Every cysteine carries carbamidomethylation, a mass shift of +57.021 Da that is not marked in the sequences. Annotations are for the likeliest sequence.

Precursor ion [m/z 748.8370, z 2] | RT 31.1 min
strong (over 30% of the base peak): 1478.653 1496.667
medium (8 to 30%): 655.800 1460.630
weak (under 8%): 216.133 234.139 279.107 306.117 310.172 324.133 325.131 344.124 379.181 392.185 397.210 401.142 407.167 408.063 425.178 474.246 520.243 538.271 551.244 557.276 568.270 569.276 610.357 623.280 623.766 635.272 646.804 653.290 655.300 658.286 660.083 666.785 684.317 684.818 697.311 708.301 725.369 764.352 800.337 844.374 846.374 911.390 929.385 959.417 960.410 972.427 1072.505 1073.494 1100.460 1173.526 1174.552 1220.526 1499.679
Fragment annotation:
216.133  y2-H2O
306.117  b3-H2O
324.133  b3
397.210  y3
407.167  b4-H2O
425.178  b4
520.243  b5-H2O
538.271  b5
551.244  y5-NH3
568.270  y5
623.766  b11-NH3²⁺
635.272  b6-H2O
646.804  y11-H2O²⁺
653.290  b6
655.800  y11²⁺
666.785  b12-H2O²⁺
684.317  y12²⁺
697.311  y6
844.374  y7
911.390  b8-H2O
929.385  b8
959.417  y8
1072.505  y9
1100.460  b10
1173.526  y10
1496.667  precursor
Putative peptide: EGHTLDFEGNYSK, 0.99
Chemical formula: C65H93N17O24; Theoretical neutral mass: 1495.6579 Da; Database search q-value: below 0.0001; Source protein: Outer membrane receptor for ferrienterochelin and colicins (SAMN05444388_103236, A0A1M5KW87); Residues: 371-383; Organism: Flavobacterium johnsoniae; Order taken from the database: G9-N10, Y11-K13

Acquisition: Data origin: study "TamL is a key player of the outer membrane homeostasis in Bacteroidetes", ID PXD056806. The sample under study is from Flavobacterium johnsoniae. Sample conditions: medium: CYE medium. Protease for the digest: trypsin. Measured on timsTOF Pro.